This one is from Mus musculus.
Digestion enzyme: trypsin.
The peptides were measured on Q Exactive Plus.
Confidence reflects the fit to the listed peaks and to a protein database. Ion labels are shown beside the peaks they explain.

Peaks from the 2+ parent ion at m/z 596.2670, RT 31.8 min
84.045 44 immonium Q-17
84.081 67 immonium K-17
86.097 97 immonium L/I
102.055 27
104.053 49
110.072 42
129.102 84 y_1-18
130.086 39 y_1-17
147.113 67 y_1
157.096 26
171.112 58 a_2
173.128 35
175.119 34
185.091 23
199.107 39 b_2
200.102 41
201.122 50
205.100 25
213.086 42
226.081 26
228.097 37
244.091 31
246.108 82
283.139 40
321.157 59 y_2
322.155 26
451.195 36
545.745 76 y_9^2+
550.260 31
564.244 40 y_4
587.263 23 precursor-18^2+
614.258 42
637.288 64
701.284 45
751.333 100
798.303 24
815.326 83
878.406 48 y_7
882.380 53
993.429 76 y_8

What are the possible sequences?
TPDSNLDQC[Propionamide]K
Assignment confidence: 90%
Not ruled out: n/a

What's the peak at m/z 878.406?
The peak at m/z 878.406 comes from y_7, that is, the last 7 residues (SNLDQCK), charge 1+.

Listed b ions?
b2.

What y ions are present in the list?
y1, y2, y4, y7, y8 and y9.

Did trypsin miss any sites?
No site was missed.